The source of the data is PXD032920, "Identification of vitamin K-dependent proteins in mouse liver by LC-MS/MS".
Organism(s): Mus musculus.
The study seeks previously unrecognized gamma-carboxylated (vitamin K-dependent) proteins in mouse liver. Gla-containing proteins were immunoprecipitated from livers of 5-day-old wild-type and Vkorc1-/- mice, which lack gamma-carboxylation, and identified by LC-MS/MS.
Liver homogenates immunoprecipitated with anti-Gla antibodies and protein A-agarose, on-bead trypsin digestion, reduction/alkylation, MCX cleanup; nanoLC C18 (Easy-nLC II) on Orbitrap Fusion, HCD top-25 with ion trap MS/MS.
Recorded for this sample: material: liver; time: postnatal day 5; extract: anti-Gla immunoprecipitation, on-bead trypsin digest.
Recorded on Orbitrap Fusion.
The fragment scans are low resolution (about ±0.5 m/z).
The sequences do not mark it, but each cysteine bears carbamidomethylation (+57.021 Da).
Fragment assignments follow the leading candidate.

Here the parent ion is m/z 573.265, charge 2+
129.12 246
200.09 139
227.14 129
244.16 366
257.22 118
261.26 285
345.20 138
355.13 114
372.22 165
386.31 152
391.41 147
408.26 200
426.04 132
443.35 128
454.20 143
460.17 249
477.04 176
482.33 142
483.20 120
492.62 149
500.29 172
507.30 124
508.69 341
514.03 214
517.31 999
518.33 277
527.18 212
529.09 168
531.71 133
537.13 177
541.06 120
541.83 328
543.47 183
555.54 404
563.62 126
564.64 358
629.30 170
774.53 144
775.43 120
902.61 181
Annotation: 774.53 = y7, 129.12 = y1-H2O, 355.13 = b2-NH3, 372.22 = b2 or y3, 564.64 = parent-H2O 2+
Leading candidate: KY[Phospho]EDTGPKK [low]
Precursor neutral mass: 1144.515 Da